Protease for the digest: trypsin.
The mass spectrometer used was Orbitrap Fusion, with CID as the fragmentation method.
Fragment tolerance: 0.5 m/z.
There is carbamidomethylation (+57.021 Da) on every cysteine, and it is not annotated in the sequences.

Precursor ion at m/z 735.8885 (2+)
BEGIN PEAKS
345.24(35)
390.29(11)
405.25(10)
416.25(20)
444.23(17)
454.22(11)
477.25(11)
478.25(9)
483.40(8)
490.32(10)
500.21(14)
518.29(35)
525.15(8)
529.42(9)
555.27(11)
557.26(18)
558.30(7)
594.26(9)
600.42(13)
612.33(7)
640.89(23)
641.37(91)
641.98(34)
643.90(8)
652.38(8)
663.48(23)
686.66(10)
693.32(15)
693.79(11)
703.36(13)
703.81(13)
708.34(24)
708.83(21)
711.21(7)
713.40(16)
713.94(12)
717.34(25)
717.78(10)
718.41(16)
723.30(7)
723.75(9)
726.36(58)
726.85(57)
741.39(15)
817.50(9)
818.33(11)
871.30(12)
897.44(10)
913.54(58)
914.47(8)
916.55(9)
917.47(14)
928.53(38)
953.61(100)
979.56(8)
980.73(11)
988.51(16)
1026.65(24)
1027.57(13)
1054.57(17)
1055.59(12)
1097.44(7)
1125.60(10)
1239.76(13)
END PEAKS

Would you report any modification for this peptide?
No modification to report.

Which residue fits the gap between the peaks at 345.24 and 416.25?
The observed gap, 71.01, agrees with the residue mass of alanine (A), 71.04.

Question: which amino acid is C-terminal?
Arginine, written R.

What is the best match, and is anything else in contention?
1. ADVMTPQGAAIAIGR, 0.99

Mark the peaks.
345.24,y3
416.25,y4
477.25,y10 2+
490.32,a5
500.21,b5-H2O
518.29,b5
529.42,y5
600.42,y6
726.85,p-H2O 2+
871.30,b9
953.61,y10
1054.57,y11
1239.76,b13